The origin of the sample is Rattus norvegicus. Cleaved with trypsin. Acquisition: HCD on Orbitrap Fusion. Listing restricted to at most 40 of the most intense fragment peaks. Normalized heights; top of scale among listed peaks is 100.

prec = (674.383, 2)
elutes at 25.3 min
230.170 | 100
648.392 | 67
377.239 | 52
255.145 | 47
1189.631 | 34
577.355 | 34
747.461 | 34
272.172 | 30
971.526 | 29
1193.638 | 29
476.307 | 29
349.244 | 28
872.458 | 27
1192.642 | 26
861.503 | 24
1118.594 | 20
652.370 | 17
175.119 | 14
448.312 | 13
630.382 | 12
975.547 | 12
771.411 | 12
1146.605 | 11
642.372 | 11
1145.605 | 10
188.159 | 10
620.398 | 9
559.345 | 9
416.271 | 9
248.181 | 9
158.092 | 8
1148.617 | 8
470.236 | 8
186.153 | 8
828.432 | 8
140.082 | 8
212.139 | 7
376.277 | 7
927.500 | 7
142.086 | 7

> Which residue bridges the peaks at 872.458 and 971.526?
The residue mass of valine (V) is 99.068, which matches the gap of 99.068.

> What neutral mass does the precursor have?
Taking the proton mass 1.00728 off the m/z and then multiplying by 2 gives 1346.751 Da.

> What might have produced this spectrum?
(tmt)-FVTAVNNTPR, 99%

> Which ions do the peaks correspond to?
158.092 is y1-NH3+, 175.119 is y1+, 230.170 is whole tag, 255.145 is y2-NH3+, 272.172 is y2+, 349.244 is a1+, 377.239 is b1+, 448.312 is a2+, 470.236 is y4-NH3+, 476.307 is b2+, 559.345 is b3-H2O+, 577.355 is b3+, 620.398 is a4+, 630.382 is b4-H2O+, 648.392 is b4+, 747.461 is b5+, 771.411 is y7+, 861.503 is b6+, 872.458 is y8+, 971.526 is y9+, 975.547 is b7+

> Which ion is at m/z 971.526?
m/z: 971.526 | Ion: y9+ | Description: the last 9 residues (VTAVNNTPR), charge 1+

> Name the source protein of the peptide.
DENN domain-containing protein 5A (Dennd5a, G3V7Q0), residues 1201 to 1210.

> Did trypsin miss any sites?
No missed sites.